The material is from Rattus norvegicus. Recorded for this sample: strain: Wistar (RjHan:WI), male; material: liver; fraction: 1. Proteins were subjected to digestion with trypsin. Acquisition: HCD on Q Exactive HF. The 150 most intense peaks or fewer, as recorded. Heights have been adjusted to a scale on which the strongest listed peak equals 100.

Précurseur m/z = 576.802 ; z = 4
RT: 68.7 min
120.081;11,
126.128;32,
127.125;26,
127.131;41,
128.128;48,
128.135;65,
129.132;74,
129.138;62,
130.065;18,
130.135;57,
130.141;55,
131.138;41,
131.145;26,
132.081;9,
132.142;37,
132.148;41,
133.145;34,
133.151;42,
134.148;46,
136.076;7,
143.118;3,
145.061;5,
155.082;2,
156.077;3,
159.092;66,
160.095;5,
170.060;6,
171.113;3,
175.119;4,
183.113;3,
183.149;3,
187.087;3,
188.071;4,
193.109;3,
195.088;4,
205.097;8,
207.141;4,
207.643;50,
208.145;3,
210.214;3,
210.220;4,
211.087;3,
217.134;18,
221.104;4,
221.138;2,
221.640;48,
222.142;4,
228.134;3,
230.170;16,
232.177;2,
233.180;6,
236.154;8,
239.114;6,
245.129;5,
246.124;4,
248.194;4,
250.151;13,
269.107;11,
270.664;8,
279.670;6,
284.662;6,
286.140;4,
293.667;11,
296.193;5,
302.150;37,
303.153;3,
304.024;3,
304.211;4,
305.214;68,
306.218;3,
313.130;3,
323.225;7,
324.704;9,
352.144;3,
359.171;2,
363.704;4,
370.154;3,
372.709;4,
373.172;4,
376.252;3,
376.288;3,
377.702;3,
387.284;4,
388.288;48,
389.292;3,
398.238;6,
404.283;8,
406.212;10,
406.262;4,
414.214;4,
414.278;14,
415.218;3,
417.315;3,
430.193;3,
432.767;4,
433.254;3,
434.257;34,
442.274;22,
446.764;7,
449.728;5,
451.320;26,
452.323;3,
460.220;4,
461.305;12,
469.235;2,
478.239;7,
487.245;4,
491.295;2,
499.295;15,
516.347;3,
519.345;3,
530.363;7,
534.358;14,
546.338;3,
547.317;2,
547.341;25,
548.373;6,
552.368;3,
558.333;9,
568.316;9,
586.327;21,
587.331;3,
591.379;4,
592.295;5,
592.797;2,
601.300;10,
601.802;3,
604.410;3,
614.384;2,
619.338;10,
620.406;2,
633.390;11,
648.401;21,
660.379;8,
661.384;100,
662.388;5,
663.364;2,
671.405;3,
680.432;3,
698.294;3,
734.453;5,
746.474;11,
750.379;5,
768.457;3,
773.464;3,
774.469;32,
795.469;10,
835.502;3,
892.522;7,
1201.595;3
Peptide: [TMTpro]-HGSWGSGLDMHTK[TMTpro]PW (almost certain)
Formula: C92[13C]14H156N24[15N]4O27S; Theoretical neutral mass: 2303.1767 Da; Intensity explained: 59%; Neutral mass: 2303.179 Da
Explained peaks: reporter at 126.128, reporter at 127.125, reporter at 127.131, reporter at 128.128, reporter at 128.135, reporter at 129.132, reporter at 129.138, reporter at 130.135, reporter at 130.141, reporter at 131.138, reporter at 131.145, reporter at 132.142, reporter at 132.148, reporter at 133.145, reporter at 133.151, reporter at 134.148, imm. W at 159.092, imm. W 13C at 160.095, y1-H2O at 187.087, y1 at 205.097, b1 2+ at 221.640, b1 2+ 13C at 222.142, b2 2+ at 250.151, b3-H2O 2+ at 284.662, internal-GLD at 286.140, b3 2+ at 293.667, y2 at 302.150, y2 13C at 303.153, whole tag at 305.214, whole tag 13C at 306.218, internal-MHT-H2O at 352.144, internal-MHT at 370.154, internal-SGLD at 373.172, b4-H2O 2+ at 377.702, b5-H2O 2+ at 406.212, a1 at 414.278, b1 at 442.274, b6-H2O 2+ at 449.728, b7-H2O 2+ at 478.239, b7 2+ at 487.245, b2 at 499.295, a3 at 558.333, b3-H2O at 568.316, b3 at 586.327, b3 13C at 587.331, b9-H2O 2+ at 592.295, b9-H2O 2+ 13C at 592.797, b9 2+ at 601.300, b9 2+ 13C at 601.802, y3 at 734.453, y4 at 835.502, b9 at 1201.595